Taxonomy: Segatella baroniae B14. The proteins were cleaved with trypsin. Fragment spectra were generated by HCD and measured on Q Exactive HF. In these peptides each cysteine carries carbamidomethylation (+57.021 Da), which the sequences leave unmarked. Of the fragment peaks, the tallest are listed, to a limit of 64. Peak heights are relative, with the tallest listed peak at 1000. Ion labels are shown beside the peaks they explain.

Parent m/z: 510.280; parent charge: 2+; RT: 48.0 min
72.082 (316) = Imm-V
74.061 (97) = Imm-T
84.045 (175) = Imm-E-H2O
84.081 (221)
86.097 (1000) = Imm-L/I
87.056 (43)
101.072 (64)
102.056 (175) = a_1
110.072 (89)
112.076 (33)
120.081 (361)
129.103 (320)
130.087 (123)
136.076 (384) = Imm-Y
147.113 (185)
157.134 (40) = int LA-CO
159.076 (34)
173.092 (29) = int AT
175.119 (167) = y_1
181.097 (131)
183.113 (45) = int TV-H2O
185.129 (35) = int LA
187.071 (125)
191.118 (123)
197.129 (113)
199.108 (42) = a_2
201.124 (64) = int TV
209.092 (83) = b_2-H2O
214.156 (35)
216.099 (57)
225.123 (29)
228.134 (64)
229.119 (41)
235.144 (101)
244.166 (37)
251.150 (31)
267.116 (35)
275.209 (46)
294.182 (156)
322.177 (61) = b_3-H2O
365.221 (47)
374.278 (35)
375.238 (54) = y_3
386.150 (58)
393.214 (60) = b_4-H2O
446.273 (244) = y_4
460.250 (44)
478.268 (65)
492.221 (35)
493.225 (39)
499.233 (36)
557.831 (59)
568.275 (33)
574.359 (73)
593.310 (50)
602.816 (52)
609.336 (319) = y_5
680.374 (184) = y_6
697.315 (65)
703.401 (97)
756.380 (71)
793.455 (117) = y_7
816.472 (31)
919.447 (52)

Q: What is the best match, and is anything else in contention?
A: EPLAYATVR (confidence 0.99)

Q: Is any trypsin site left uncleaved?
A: There are none.